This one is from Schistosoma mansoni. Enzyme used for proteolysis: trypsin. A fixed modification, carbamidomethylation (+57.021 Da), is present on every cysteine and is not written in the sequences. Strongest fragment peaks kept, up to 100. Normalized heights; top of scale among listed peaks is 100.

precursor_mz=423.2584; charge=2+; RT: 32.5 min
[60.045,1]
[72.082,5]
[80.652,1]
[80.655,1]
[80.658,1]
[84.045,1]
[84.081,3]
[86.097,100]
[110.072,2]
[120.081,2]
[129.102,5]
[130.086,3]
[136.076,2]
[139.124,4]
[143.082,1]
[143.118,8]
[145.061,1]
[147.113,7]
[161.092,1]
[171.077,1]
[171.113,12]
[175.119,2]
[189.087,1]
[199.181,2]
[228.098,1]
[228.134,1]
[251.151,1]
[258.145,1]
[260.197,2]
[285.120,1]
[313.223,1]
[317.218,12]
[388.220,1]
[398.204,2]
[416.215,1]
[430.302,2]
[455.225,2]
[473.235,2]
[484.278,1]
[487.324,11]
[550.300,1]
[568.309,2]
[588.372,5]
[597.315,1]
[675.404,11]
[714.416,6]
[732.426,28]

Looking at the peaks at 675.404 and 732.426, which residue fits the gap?
The match is glycine (G): gap 57.022, residue mass 57.021.

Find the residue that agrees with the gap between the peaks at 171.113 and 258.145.
It works out to 87.032, which fits serine (S) (residue mass 87.032).

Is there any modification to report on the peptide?
Modifications to report: none.

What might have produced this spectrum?
LGSTGIGIK - 99%

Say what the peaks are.
147.113: y1 +K, 260.197: y2 +I, 317.218: y3 +G, 430.302: y4 +I, 487.324: y5 +G, 588.372: y6 +T, 675.404: y7 +S, 732.426: y8 +G, 171.113: b2 +LG, 258.145: b3 +S, 416.215: b5 +TG, 129.102: y1-H2O, 130.086: y1-NH3, 714.416: y8-H2O, 398.204: b5-H2O, 568.309: b7-H2O, 143.118: a2, 388.220: a5, 145.061: int(GS), 161.092: int(ST-CO), 171.077: int(ST-H2O), 189.087: int(ST), 228.134: int(GIG), 60.045: imm S, 84.081: imm K-NH3, 86.097: imm L/I

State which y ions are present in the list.
y1, y2, y3, y4, y5, y6, y7 and y8.

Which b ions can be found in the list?
b2, b3 and b5.